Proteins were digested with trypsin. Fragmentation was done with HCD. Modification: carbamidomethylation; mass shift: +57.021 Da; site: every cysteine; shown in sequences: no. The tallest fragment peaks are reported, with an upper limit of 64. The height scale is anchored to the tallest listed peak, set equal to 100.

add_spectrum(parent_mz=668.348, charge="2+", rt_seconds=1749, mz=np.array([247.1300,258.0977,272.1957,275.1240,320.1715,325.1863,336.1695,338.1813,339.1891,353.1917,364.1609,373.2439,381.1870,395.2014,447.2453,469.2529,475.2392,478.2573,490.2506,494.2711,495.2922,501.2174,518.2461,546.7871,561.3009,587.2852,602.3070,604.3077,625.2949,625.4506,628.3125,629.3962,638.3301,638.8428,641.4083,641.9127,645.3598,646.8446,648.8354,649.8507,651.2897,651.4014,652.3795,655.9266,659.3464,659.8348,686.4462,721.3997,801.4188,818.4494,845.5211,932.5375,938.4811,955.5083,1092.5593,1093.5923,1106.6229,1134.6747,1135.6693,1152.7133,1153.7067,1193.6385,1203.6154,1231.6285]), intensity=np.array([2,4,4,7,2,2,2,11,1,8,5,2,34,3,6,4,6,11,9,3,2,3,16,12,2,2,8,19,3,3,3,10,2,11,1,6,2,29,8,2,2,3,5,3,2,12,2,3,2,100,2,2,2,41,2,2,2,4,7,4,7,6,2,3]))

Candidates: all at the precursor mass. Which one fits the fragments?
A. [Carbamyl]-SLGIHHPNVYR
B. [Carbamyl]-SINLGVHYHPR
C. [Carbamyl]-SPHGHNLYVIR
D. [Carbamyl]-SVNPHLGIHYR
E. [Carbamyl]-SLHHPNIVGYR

E; [Carbamyl]-SLHHPNIVGYR.

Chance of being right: 99%
Marked peaks: int(HH-CO) = 247.13; int(HH) = 275.12; y2-H2O = 320.17; int(PNI) = 325.19; y2 = 338.18; a3 = 353.19; b3 = 381.19; y3 = 395.20; y8²⁺ = 478.26; a4 = 490.25; y4 = 494.27; b4 = 518.25; y9²⁺ = 546.79; prec-H2O²⁺ = 659.35; prec-NH3²⁺ = 659.83; y6 = 721.40; y7-NH3 = 801.42; y7 = 818.45; y8-NH3 = 938.48; y8 = 955.51; y9 = 1092.56